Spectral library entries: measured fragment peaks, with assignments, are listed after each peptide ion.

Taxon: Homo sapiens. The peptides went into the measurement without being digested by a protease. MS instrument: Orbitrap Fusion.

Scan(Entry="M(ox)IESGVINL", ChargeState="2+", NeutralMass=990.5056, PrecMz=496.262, mz=[84.044, 86.096, 87.055, 93.852, 102.055, 110.071, 118.324, 119.754, 120.081, 123.081, 128.704, 129.102, 132.102, 141.102, 143.118, 149.060, 155.118, 166.087, 169.134, 173.129, 173.483, 183.113, 184.074, 187.108, 197.128, 200.139, 201.124, 205.119, 210.087, 211.108, 212.092, 227.671, 228.135, 229.119, 233.132, 233.165, 244.130, 246.145, 261.127, 265.211, 272.145, 274.103, 287.179, 296.197, 315.174, 323.119, 326.172, 342.202, 345.178, 355.162, 359.229, 373.692, 390.170, 397.172, 416.288, 417.214, 444.217, 461.181, 470.223, 474.807, 477.202, 478.265, 487.255, 490.280, 502.198, 504.248, 516.212, 520.208, 534.223, 541.299, 569.292, 587.289, 605.297, 605.350, 615.281, 633.292, 653.326, 675.518, 682.375, 718.380, 728.362, 746.374, 823.167, 836.429, 843.388, 860.419, 861.409, 974.491], height=[1, 100, 17, 1, 2, 1, 1, 1, 5, 1, 1, 6, 18, 5, 2, 2, 2, 6, 8, 2, 11, 3, 48, 7, 3, 5, 2, 3, 1, 2, 13, 2, 15, 20, 22, 2, 3, 36, 14, 1, 2, 2, 4, 4, 4, 2, 4, 8, 2, 4, 10, 13, 20, 3, 4, 2, 3, 2, 2, 3, 5, 2, 6, 2, 4, 2, 5, 5, 13, 3, 8, 2, 19, 2, 6, 85, 5, 2, 4, 4, 3, 59, 3, 3, 3, 41, 25, 18], ann=["immonium E-18", "immonium L/I", "immonium N", "", "immonium E", "", "", "", "", "", "", "", "y1", "", "", "", "", "", "", "", "", "", "", "", "b2-64", "", "", "", "", "", "", "", "y2-18", "y2-17", "a2", "", "int(SGV)", "y2", "b2", "", "", "int(ESG)", "", "", "", "", "b3-64", "y3-17", "", "", "y3", "", "b3", "", "", "", "", "", "b5-64", "", "b4", "", "p-18^2+", "", "", "", "b5-18", "", "b5", "", "b6-64", "", "a6", "", "b6-18", "b6", "", "", "b7-64", "a7", "b7-18", "b7", "", "", "b8-17", "b8", "", ""])
Confidence: 99%

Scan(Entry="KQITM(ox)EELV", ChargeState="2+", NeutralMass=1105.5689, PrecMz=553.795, mz=[84.045, 84.082, 86.097, 92.966, 102.056, 105.680, 118.087, 129.103, 130.378, 173.482, 201.125, 231.172, 239.760, 246.926, 251.641, 370.249, 406.136, 425.237, 438.714, 460.190, 471.296, 481.258, 495.702, 544.784, 618.336, 747.375, 757.442, 776.563, 802.921, 876.423, 908.925, 989.507, 1106.593], height=[9, 10, 37, 4, 10, 3, 7, 7, 4, 20, 4, 12, 4, 4, 4, 7, 5, 4, 10, 4, 6, 6, 5, 6, 6, 9, 6, 7, 6, 68, 6, 94, 100], ann=["immonium E-18", "immonium K-17", "immonium L/I", "", "immonium E", "", "y1", "", "", "", "", "y2", "", "", "", "b3", "", "", "b7^2+", "", "b4", "", "", "p-18^2+", "b5", "b6", "", "", "", "b7", "", "b8", "p"])
Confidence: 99%

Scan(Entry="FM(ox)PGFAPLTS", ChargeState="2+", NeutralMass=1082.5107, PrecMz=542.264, mz=[86.097, 90.056, 101.072, 106.051, 118.088, 120.082, 132.103, 136.077, 147.078, 155.083, 171.179, 173.485, 183.151, 185.167, 187.146, 189.089, 199.182, 201.125, 207.100, 211.147, 213.162, 214.089, 215.141, 227.105, 235.110, 243.136, 249.162, 274.158, 277.157, 278.087, 295.115, 302.154, 302.171, 304.133, 312.195, 314.138, 342.658, 345.196, 357.217, 364.671, 365.660, 373.192, 387.676, 399.229, 417.239, 437.253, 438.207, 439.195, 439.222, 452.204, 461.211, 466.743, 467.732, 470.240, 480.741, 483.779, 488.278, 488.732, 493.210, 501.740, 505.254, 510.745, 521.317, 532.262, 532.805, 533.309, 550.341, 555.333, 583.332, 596.262, 603.299, 617.384, 637.374, 639.297, 661.321, 667.299, 684.377, 686.282, 726.447, 753.401, 764.346, 764.451, 771.406, 784.445, 789.420, 805.463, 806.391, 824.393, 833.353, 837.391, 849.452, 858.500, 871.476, 877.440, 937.477, 978.484, 984.556, 1047.506, 1065.519, 1083.632], height=[74, 8, 4, 6, 7, 44, 5, 20, 29, 9, 4, 9, 11, 21, 5, 7, 4, 4, 44, 9, 12, 63, 5, 7, 4, 5, 12, 5, 7, 5, 24, 24, 4, 5, 9, 7, 5, 6, 5, 4, 4, 25, 7, 12, 32, 4, 5, 5, 10, 4, 31, 4, 5, 4, 4, 5, 15, 8, 11, 5, 5, 28, 5, 5, 10, 14, 4, 6, 14, 24, 39, 5, 17, 5, 4, 85, 9, 4, 4, 16, 29, 4, 17, 9, 15, 6, 9, 19, 5, 5, 6, 5, 100, 74, 37, 76, 10, 23, 31, 76], ann=["immonium L/I", "", "", "y1", "", "immonium F", "", "", "", "", "", "", "", "", "", "y2-18", "", "", "y2", "", "", "", "", "", "", "", "", "", "", "", "b2", "int(PGF)", "y3-18", "", "int(PLT)", "", "", "", "", "", "", "int(PGFA)", "", "y4-18", "y4", "", "", "", "", "", "", "", "", "", "", "", "y5", "", "", "", "", "", "", "b5-64", "", "", "", "", "int(PGFAPL)", "b5", "b6-64", "", "", "", "", "b6", "", "", "", "", "b7", "", "y8-18", "", "y8", "", "", "", "", "", "", "", "", "b8", "", "b9", "", "", "", ""])
Confidence: 99%